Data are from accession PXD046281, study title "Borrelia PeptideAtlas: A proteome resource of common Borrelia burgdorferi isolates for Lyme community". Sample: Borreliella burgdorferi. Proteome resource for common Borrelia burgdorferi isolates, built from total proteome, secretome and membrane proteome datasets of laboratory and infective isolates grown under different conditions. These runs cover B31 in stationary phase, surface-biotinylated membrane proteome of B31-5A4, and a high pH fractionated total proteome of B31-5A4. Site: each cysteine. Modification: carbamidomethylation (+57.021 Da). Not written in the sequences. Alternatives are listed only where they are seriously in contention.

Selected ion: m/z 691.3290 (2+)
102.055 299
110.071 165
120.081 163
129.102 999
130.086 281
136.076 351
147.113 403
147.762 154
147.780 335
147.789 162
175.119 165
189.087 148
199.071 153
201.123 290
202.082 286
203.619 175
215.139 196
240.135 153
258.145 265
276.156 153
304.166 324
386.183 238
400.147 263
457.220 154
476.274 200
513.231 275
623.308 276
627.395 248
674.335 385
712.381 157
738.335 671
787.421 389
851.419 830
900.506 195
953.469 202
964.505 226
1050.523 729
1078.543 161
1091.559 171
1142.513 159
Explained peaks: y1 at 147.11, y2 at 276.16, y4 at 476.27, y5 at 623.31, y6 at 738.34, y7 at 851.42, y8 at 964.51, y9 at 1078.54, y1-H2O at 129.10, y1-NH3 at 130.09, y2-H2O at 258.15, y6-CH4SO at 674.34, y7-CH4SO at 787.42, y8-CH4SO at 900.51, b2-H2O at 199.07, b4-H2O at 400.15, b5-H2O at 513.23, a1 at 102.06, a2 at 189.09
Suggested sequence: ESSNLLDM[+15.9949]SIEK (0.99)
Elemental formula: C56H96N14O24S; Cleavages seen: 8 of 11; Precursor neutral mass: 1380.643 Da